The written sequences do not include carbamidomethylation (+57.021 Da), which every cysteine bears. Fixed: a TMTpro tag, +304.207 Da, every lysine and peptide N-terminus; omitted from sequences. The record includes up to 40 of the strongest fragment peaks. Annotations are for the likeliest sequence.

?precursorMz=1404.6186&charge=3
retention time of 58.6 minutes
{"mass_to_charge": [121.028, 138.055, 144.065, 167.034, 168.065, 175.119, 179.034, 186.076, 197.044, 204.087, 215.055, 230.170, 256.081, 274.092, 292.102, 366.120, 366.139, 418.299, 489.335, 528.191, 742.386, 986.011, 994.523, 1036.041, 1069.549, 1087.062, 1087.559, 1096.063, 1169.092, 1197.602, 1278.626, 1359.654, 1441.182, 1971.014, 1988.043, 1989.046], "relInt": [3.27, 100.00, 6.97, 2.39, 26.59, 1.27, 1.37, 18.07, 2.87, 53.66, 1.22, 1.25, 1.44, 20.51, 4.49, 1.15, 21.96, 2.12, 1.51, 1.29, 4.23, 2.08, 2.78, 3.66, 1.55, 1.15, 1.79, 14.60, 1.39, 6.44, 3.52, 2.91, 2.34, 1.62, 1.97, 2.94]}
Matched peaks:
175.119  y1+ +R
742.386  y5+
418.299  b1+ +L
489.335  b2+ +A
138.055  HexNAc fragment oxonium
144.065  HexNAc fragment oxonium
168.065  HexNAc-2H2O oxonium
186.076  HexNAc-H2O oxonium
204.087  HexNAc oxonium
274.092  NeuAc-H2O oxonium
292.102  NeuAc oxonium
366.139  HexHexNAc oxonium
528.191  Hex2HexNAc oxonium
994.523  Y0++
1096.063  Y1++
1169.092  Y1+Fuc++
1197.602  Y2++
1278.626  Y3++
1359.654  Y4++
1988.043  Y0+
1989.046  Y0+ M+1
Peptide: LAN[+2221.7878]LTQGEDQYYLR via the M+2 peak
Confidence in the match: 90%
Other contenders: nothing close
Modifications: an N-glycan of composition HexNAc4Hex6Fuc1NeuAc1 on N3
Formula: C167[13C]7H278N26[15N]2O90
Calculated mass: 4208.8213 Da
From protein: Clusterin (CLU, P10909)
Taxon: Homo sapiens
Precursor neutral mass: 4210.834 Da (M+2 peak)
Residues whose order the peaks leave open: N3-D9, Q10-L13

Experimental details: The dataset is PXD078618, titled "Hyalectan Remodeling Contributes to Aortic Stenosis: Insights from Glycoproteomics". Taxonomy: Homo sapiens. Sample details: material: aortic valve leaflet; extract: guanidine HCl extract, glycopeptide enriched (HILIC-Z); multiplexed groups: control valve, noncalcified and calcified regions of diseased valve, pooled reference. The proteins were cleaved with trypsin. The measurements used Orbitrap Ascend as the mass spectrometer and HCD for fragmentation.